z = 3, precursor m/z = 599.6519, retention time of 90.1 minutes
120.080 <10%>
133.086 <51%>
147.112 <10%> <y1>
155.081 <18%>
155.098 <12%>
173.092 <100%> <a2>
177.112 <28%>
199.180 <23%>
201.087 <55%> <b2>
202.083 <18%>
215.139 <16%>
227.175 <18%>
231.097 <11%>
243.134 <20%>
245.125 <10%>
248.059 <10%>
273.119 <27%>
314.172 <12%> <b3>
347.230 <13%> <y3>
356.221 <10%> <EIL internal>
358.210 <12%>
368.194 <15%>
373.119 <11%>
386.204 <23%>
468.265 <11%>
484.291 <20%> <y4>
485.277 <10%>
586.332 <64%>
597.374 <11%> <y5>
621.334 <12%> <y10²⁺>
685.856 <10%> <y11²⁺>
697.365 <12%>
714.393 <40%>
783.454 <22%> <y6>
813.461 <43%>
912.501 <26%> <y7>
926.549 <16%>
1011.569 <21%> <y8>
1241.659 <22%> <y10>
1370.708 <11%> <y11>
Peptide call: AEILETEVEWLHSIK
Est. probability: 0.99
PTMs: none
Chemical formula: C82H129N19O26
Precursor mass error: -1.0 ppm
Matched intensity: 40%
Cleavages seen: 11 of 14

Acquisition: Taxon: Arabidopsis thaliana. The digesting enzyme was trypsin. Recorded with HCD fragmentation (instrument: Orbitrap Fusion Lumos).